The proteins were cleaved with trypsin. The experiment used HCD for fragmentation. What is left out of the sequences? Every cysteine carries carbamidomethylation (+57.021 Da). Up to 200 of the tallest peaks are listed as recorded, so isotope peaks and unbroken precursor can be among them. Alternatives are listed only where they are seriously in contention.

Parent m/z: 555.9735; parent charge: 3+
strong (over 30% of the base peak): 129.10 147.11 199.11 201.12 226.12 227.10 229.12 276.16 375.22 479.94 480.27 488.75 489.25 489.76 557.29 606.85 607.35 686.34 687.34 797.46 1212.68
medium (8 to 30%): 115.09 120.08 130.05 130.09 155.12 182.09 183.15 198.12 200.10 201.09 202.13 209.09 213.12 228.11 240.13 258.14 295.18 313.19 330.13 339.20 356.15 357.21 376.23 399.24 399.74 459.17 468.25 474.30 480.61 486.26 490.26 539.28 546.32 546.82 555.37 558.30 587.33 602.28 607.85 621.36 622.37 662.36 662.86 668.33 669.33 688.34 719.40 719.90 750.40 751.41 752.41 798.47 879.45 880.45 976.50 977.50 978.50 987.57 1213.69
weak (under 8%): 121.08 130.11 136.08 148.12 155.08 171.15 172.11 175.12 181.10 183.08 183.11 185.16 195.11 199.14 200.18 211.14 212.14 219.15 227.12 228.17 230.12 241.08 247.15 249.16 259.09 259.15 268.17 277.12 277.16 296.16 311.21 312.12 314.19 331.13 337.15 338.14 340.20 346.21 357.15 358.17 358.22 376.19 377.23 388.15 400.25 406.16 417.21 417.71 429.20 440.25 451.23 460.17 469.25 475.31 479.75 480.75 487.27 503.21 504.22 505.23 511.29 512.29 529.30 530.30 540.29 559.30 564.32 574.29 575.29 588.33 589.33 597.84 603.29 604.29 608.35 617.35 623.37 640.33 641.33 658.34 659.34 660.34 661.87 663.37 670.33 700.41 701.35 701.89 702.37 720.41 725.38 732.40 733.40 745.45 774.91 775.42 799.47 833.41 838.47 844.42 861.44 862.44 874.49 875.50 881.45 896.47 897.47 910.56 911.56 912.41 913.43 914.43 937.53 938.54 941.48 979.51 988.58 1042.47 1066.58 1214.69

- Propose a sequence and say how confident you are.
  VEPQPQIEKEIVEK - 99%

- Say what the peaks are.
  - 147.11: y1
- 276.16: y2
- 375.22: y3
- 617.35: y5
- 745.45: y6
- 874.49: y7
- 987.57: y8
- 1212.68: y10
- 606.85: y10++
- 719.40: y12++
- 479.94: y12+++
- 229.12: b2
- 129.10: y1-H2O
- 130.09: y1-NH3
- 258.14: y2-H2O
- 357.21: y3-H2O
- 597.84: y10-H2O++
- 661.87: y11-H2O++
- 662.36: y11-NH3++
- 774.91: y13-H2O++
- 201.12: a2
- 339.20: int. PQI
- 451.23: int. PQPQ
- 468.25: int. PQIE
- 564.32: int. PQPQI
- 725.38: int. PQIEKE
- 130.11: y1-H2O 13C
- 148.12: y1 13C
- 202.13: a2 13C
- 230.12: b2 13C
- 259.15: y2-H2O 13C
- 277.16: y2 13C
- 340.20: int. PQI 13C
- 358.22: y3-H2O 13C
- 376.23: y3 13C
- 377.23: y3 13C2
- 469.25: int. PQIE 13C
- 480.27: y12+++ 13C
- 480.61: y12+++ 13C2
- 607.35: y10++ 13C
- 607.85: y10++ 13C2
- 608.35: y10++ 13C3
- 662.86: y11-NH3++ 13C
- 719.90: y12++ 13C
- 720.41: y12++ 13C2
- 775.42: y13-H2O++ 13C
- 875.50: y7 13C
- 988.58: y8 13C
- 1213.69: y10 13C
- 1214.69: y10 13C2